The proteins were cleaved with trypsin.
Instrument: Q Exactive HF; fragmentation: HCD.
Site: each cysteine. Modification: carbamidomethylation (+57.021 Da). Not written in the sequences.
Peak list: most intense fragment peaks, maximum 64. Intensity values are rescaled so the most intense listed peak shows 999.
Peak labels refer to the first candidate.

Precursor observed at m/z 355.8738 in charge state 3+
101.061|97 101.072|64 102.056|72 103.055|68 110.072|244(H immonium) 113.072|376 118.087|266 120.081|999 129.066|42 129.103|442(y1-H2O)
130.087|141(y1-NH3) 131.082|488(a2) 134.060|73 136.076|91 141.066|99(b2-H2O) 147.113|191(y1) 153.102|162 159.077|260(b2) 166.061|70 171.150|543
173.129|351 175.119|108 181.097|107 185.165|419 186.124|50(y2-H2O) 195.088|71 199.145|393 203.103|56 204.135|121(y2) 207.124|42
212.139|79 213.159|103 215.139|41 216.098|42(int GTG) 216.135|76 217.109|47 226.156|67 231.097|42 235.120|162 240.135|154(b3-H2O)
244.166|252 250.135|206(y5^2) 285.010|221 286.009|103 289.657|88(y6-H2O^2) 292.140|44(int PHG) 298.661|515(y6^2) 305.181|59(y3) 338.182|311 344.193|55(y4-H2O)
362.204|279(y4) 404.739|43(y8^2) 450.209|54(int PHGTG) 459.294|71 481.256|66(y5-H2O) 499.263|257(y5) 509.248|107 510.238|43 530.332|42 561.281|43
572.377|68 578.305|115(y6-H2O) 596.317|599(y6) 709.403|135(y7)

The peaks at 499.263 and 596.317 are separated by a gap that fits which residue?
The gap comes to 97.054. The residue that fits is proline (P), residue mass 97.053.

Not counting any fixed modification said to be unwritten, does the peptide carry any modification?
No modifications to list.

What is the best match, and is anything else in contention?
GTVVLPHGTGK
Confidence: 99%

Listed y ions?
y1, y2, y3, y4, y5, y6, y7 and y8.